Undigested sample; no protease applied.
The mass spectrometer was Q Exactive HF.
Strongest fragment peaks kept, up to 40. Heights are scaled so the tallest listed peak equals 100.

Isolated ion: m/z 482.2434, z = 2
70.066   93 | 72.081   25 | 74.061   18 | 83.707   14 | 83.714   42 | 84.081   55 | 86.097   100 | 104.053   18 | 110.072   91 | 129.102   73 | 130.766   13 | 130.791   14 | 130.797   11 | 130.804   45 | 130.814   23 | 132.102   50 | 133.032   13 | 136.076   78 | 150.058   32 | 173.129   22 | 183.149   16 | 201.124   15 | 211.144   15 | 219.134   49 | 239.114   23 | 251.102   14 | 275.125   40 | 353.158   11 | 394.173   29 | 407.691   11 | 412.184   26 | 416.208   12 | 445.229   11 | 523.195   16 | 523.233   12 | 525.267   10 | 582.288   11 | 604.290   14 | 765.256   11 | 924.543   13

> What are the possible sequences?
HHHLGYSL
How sure: firm
Other contenders: none found

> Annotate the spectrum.
  86.097 immonium L/I
  110.072 immonium H
  132.102 y1
  136.076 immonium Y
  201.124 y2-H2O
  219.134 y2
  251.102 internal YS
  275.125 b2
  394.173 b3-H2O
  407.691 b7-H2O++
  412.184 b3
  445.229 internal HHLG
  525.267 b4
  582.288 b5

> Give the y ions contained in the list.
y1 and y2.